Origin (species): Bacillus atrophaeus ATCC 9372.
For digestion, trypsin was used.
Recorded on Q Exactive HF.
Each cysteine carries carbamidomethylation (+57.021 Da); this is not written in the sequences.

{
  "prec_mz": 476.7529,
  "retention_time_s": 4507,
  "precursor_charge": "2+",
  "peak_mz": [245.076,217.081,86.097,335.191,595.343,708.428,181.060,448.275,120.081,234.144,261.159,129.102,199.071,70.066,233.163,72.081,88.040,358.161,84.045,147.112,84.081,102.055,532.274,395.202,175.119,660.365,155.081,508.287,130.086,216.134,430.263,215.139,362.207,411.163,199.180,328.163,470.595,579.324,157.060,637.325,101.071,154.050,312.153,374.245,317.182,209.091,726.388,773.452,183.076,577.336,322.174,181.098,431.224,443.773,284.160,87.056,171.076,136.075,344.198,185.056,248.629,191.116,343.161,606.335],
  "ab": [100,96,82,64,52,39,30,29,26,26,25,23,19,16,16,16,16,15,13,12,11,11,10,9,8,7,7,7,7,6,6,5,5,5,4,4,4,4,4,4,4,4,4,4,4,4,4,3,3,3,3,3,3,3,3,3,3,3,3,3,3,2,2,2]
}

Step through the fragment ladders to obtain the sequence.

A precursor at m/z 476.7529 with charge 2+ means a neutral mass of 951.491 Da.

y ladder from the C-terminus, baseline water + proton = 19.018:
y1 147.112: +128.094 = K
y2 234.144: +87.032 = S
y3 335.191: +101.047 = T
y4 448.275: +113.084 = L/I
y5 595.343: +147.068 = F
y6 708.428: +113.085 = L/I
Difference between MH+ and the last y ion: 244.07 = a gap consistent with D + E, or M(+15.99) + P

b series, reading in from the N-terminus, initial value a proton (1.007):
b2 245.076: +244.069 = a gap consistent with D + E, or M(+15.99) + P
b3 358.161: +113.085 = L/I

That gives [244.069]LFLTSK; these steps do not settle the rest. L is written for L/I.

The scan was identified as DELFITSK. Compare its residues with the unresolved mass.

The gap of 244.069 is DE, calculated 244.070.
Peptide mass: 951.491 Da (calculated).

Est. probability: 0.99
Matched peaks:
245.08  b(2)
217.08  a(2)
86.10  Imm-L/I
335.19  y(3)
595.34  y(5)
708.43  y(6)
448.28  y(4)
120.08  Imm-F
234.14  y(2)
261.16  internal LF
129.10  y(1)-H2O
233.16  internal LF-CO
88.04  a(1)
358.16  b(3)
84.05  Imm-E-H2O
147.11  y(1)
84.08  Imm-K-NH3
102.06  Imm-E
130.09  y(1)-NH3
216.13  y(2)-H2O
430.26  y(4)-H2O
215.14  internal IT
362.21  internal FIT
374.25  internal LFI
317.18  y(3)-H2O
577.34  y(5)-H2O
344.20  internal FIT-H2O
Another precursor seems to contribute: EPFALGYR, 2+, precursor 476.75. Ions: y(1) 175.12, y(3) 395.20, y(4) 508.29, y(5) 579.32, y(6) 726.39